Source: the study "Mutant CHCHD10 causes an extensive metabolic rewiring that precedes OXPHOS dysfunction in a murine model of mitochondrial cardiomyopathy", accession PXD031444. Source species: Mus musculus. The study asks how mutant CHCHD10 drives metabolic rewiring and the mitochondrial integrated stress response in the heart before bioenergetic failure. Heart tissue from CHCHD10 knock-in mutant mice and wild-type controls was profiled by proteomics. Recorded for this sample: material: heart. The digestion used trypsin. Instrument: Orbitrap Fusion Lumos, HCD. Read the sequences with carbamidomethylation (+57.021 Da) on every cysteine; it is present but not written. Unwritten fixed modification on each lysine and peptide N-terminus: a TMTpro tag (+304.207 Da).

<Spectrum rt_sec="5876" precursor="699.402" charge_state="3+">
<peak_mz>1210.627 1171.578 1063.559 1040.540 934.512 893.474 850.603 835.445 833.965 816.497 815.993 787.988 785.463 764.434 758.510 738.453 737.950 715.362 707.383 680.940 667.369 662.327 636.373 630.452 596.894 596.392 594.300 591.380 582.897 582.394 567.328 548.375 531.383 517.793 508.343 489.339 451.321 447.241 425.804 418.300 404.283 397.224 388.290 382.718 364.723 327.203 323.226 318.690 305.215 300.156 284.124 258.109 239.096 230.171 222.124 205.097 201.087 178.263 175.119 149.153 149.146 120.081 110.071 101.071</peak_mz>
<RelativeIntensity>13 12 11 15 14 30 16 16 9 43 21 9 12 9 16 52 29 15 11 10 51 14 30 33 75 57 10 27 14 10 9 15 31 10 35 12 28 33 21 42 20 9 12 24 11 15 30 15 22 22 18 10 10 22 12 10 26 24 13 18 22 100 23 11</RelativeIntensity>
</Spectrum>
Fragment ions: 175.119 -> y1; 594.300 -> y4; 707.383 -> y5; 835.445 -> y6; 934.512 -> y7; 1063.559 -> y8; 1210.627 -> y9; 418.300 -> b1; 531.383 -> b2; 630.452 -> b3; 758.510 -> b4; 101.071 -> imm. Q; 120.081 -> imm. F; 305.215 -> whole tag
Putative peptide: ILVQQFEVQLQQYR - very high, 99%
Modified residues: only the fixed ones
Formula: C90[13C]7H155N23[15N]2O26
Explained intensity: 24%
Residues whose order the peaks leave open: Q11-Y13